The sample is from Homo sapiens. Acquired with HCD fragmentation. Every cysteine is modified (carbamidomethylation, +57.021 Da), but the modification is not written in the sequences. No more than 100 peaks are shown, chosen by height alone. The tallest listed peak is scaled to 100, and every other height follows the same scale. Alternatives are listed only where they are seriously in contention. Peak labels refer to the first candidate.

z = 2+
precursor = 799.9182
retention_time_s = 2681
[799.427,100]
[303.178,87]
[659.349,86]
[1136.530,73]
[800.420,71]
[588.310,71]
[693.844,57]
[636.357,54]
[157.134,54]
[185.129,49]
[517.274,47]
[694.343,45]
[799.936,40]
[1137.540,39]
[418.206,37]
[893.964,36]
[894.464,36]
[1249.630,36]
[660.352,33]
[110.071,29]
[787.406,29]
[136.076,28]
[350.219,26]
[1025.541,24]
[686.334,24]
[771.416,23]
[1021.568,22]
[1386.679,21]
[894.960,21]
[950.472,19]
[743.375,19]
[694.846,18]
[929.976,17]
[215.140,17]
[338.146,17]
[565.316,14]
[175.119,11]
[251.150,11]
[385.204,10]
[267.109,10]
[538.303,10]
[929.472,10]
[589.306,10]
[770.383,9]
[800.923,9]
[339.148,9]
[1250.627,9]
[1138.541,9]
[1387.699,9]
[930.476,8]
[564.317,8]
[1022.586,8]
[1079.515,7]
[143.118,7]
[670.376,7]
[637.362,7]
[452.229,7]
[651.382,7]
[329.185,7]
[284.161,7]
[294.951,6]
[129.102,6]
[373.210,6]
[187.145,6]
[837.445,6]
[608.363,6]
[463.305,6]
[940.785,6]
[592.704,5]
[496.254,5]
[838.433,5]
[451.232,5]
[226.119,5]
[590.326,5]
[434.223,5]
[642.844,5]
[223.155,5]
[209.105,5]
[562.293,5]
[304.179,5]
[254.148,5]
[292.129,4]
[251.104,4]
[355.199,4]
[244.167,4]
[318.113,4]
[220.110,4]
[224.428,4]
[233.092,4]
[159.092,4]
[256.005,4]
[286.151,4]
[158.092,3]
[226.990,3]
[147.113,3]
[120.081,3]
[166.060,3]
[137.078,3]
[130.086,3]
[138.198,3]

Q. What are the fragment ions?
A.
175.12: y1 +R
303.18: y3 +GA
418.21: y4 +D
517.27: y5 +V
588.31: y6 +A
659.35: y7 +A
787.41: y8 +Q
950.47: y9 +Y
1079.52: y10 +E
1136.53: y11 +G
1249.63: y12 +L
1386.68: y13 +H
693.84: y13^2
743.38: y14^2 +V
350.22: b3 +LVH
463.31: b4 +L
158.09: y1-NH3
286.15: y3-NH3
770.38: y8-NH3
385.20: y8-H2O^2
223.16: internal HL-CO
251.15: internal HL
292.13: internal YQ
110.07: imm(H)
136.08: imm(Y)
137.08: imm(Y)+i
304.18: y3+i
660.35: y7+i
694.34: y13^2+i
694.85: y13^2+2i
1137.54: y11+i
1138.54: y11+2i
1250.63: y12+i

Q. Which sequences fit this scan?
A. LVHLGEYQAAVDGAR (almost certain)